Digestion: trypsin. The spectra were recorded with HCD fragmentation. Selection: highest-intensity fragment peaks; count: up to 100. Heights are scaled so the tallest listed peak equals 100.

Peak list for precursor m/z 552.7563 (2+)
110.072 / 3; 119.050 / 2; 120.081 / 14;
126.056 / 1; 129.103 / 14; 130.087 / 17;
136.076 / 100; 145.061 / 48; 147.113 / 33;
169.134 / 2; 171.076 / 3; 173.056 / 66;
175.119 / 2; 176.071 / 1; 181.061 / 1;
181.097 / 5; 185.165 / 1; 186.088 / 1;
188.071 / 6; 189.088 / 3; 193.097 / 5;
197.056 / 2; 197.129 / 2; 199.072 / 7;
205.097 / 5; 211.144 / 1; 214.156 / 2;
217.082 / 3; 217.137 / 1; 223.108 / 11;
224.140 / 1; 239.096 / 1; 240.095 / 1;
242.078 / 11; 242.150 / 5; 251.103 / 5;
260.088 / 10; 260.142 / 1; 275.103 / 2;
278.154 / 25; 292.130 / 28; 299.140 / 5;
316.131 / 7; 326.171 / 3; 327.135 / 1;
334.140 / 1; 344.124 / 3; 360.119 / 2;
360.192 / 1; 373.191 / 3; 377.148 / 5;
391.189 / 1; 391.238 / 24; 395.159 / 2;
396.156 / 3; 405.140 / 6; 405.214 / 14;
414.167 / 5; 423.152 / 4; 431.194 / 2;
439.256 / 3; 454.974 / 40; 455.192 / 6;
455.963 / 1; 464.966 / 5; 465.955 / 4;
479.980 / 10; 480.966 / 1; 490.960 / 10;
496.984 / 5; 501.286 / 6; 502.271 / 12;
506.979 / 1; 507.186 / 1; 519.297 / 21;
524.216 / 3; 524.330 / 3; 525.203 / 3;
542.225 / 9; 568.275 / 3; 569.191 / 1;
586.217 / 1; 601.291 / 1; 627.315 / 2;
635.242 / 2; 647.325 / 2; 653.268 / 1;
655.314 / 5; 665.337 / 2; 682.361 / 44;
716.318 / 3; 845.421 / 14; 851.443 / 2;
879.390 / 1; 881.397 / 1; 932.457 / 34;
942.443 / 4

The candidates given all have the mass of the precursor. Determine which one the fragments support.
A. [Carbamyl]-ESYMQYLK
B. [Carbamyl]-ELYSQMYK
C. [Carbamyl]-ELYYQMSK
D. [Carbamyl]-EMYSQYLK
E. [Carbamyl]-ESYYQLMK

[Carbamyl]-ESYYQLMK, candidate E. Matches among the b and y ions: 7 for A, 3 for B, 3 for C, 3 for D and 11 for E.

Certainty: 0.99
Assignments: 129.103 (y(1)-H2O) | 130.087 (y(1)-NH3) | 136.076 (Imm-Y) | 145.061 (a(1)) | 147.113 (y(1)) | 173.056 (b(1)) | 214.156 (int QL-CO) | 223.108 (int SY-CO) | 242.078 (b(2)-H2O) | 242.150 (int QL) | 251.103 (int SY) | 260.088 (b(2)) | 260.142 (y(2)-H2O) | 278.154 (y(2)) | 292.130 (int YQ) | 299.140 (int YY-CO) | 327.135 (int YY) | 373.191 (int QLM) | 391.238 (y(3)) | 395.159 (a(3)) | 396.156 (int SYY-H2O) | 405.140 (b(3)-H2O) | 405.214 (int YQL) | 414.167 (int SYY) | 423.152 (b(3)) | 455.192 (int YYQ) | 501.286 (y(4)-H2O) | 502.271 (y(4)-NH3) | 519.297 (y(4)) | 542.225 (int SYYQ) | 568.275 (int YYQL) | 586.217 (b(4)) | 665.337 (y(5)-NH3) | 682.361 (y(5)) | 845.421 (y(6)) | 932.457 (y(7))